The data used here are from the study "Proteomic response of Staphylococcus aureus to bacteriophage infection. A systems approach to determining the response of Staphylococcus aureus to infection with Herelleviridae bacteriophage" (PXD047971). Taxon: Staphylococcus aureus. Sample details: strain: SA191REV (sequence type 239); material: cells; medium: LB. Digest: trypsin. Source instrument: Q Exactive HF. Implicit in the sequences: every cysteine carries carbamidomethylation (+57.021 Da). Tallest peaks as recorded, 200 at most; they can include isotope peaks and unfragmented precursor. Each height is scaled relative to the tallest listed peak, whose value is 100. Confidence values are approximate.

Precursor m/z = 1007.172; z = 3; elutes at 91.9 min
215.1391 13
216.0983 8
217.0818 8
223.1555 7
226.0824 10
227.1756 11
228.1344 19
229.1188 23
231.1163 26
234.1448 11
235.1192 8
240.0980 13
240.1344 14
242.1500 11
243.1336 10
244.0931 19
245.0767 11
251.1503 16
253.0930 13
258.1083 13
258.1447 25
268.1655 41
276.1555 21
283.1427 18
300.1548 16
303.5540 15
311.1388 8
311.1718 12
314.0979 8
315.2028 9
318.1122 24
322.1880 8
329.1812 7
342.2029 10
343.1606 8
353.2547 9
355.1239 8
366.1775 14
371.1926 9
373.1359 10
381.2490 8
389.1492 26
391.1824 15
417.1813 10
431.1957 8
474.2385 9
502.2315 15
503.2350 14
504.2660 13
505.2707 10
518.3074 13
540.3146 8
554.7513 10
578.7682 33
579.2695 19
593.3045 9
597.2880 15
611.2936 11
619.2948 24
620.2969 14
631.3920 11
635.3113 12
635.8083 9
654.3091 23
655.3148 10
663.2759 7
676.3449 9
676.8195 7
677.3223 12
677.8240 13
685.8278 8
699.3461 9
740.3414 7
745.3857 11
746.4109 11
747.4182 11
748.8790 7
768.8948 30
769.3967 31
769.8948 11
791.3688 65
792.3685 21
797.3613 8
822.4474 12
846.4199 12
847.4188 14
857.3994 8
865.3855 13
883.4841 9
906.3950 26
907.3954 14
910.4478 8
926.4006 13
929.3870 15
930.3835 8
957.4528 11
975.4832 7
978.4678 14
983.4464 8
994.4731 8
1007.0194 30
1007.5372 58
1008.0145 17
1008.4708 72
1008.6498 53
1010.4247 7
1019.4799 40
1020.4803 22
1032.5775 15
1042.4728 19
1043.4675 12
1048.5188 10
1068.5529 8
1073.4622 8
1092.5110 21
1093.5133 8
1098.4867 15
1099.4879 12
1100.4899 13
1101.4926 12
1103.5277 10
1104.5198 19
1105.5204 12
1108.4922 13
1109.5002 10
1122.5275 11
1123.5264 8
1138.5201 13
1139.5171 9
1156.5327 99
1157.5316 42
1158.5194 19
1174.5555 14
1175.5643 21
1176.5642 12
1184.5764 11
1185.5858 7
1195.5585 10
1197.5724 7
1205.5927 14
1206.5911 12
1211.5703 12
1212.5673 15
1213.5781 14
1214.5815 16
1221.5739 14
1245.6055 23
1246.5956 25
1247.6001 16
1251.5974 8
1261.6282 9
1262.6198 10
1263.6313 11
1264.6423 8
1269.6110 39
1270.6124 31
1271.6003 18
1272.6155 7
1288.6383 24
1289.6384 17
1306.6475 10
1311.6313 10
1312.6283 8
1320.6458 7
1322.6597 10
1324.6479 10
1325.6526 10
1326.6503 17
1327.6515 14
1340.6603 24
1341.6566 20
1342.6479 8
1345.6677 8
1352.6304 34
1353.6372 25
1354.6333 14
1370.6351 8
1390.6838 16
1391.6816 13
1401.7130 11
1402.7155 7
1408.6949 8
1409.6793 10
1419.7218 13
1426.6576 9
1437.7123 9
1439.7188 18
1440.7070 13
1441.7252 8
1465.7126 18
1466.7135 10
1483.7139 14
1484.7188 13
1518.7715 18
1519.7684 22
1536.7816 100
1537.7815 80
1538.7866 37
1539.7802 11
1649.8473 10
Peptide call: MVEGLM[+15.9949]HDLNITIPVAIHLDHGSSFEK (prob. 0.95)
Chemical formula: C133H211N35O41S2
Calculated monoisotopic mass: 3018.4943 Da
Matched intensity: 40%
Bonds covered: 14 of 26
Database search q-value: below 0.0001
Protein: Fructose-bisphosphate aldolase (fba, P67477)
Location: 66-92
Species: Staphylococcus aureus
Interpreted peaks: int. IT 215.1391; int. IH-CO 223.1555; int. LN 228.1344; int. VE 229.1188; b2 231.1163; int. IH 251.1503; int. HD 253.0930; y2-H2O 258.1447; int. PVA 268.1655; y2 276.1555; int. EGL 300.1548; int. NIT-H2O 311.1718; int. AIH 322.1880; int. NIT 329.1812; int. DLN 343.1606; int. HDL 366.1775; int. IPVA 381.2490; b4 417.1813; int. HLDH 503.2350; int. PVAIH 518.3074; y5 597.2880; int. PVAIHL 631.3920; y6 654.3091; y6 isotope 655.3148; b12-H2O²⁺ 676.8195; b12²⁺ 685.8278; y14²⁺ 768.8948; y14²⁺ isotope 769.3967; y14²⁺ 2nd isotope 769.8948; y7 791.3688; y7 isotope 792.3685; b8-CH4SO 865.3855; y8 906.3950; y8 isotope 907.3954; b8 929.3870; b8 isotope 930.3835; b9-CH4SO 978.4678; y9 1019.4799; y9 isotope 1020.4803; b9 1042.4728; b9 isotope 1043.4675; b10-CH4SO 1092.5110; b10-CH4SO isotope 1093.5133; b11-CH4SO 1205.5927; b11-CH4SO isotope 1206.5911; b11-H2O 1251.5974; b12-CH4SO 1306.6475; y12-H2O 1322.6597; y12 1340.6603; y12 isotope 1341.6566; a12 1342.6479; b12-H2O 1352.6304; b12-H2O isotope 1353.6372; b12-H2O 2nd isotope 1354.6333; b12 1370.6351; b13-CH4SO 1419.7218; y13 1439.7188; b13-H2O 1465.7126; b13-H2O isotope 1466.7135; y14-H2O 1518.7715; y14-NH3 1519.7684; y14 1536.7816; y14 isotope 1537.7815; y14 2nd isotope 1538.7866; y14 3rd isotope 1539.7802
Likely interfering peptide: MADAILEGQQGVSNEEVAAEQNIDLDEK (3+), giving b3 318.1122; b4 389.1492; y3 391.1824; b5 502.2315; y4 504.2660; y5 619.2948; y7 846.4199; y9 1103.5277; y10 1174.5555